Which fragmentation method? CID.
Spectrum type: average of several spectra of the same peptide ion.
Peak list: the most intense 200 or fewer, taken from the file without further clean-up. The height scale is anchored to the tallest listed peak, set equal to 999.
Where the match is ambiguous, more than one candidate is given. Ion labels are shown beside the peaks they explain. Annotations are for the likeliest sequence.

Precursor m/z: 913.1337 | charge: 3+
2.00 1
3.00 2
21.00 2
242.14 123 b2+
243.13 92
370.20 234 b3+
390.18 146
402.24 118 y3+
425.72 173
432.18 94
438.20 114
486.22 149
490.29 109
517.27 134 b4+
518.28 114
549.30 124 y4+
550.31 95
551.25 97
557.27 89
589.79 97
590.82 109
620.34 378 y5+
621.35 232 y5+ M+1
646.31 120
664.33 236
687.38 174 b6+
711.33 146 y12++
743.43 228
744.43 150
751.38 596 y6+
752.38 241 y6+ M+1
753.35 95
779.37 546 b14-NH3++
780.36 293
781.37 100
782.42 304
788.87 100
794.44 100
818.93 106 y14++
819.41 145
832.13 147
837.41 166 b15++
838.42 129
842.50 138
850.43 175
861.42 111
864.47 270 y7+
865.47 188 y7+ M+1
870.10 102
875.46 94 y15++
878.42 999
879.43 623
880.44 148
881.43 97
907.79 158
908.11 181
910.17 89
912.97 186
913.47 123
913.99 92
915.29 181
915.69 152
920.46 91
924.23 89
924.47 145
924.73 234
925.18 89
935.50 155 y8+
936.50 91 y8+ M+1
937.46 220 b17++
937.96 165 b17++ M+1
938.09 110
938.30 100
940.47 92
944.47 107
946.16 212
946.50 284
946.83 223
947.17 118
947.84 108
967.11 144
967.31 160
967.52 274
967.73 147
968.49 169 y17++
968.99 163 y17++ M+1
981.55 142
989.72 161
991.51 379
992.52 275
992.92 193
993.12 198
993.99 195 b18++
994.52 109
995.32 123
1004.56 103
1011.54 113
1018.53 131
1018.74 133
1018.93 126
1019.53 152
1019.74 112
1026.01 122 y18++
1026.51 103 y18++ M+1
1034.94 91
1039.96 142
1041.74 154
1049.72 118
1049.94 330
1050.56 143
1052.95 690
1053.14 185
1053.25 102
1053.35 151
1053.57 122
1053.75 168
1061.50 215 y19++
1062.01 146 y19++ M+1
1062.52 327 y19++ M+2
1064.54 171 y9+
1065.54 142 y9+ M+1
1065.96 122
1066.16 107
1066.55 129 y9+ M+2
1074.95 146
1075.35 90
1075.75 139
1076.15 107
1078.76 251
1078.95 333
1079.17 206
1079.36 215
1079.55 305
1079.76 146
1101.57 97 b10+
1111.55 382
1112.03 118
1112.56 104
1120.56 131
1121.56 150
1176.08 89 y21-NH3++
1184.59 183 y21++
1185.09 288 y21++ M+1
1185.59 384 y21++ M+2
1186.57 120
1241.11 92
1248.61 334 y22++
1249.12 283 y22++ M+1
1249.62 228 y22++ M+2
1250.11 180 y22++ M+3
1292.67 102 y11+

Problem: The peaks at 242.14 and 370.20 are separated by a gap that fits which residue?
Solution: The observed gap, 128.06, agrees with the residue mass of glutamine (Q), 128.06.

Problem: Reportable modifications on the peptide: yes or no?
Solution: Nope.

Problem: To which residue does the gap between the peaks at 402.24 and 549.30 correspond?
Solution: The difference is 147.06, which corresponds to phenylalanine (F), residue mass 147.07.

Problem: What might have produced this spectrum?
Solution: LQQFVADGELSKEEVEALMAFQVR [0.99]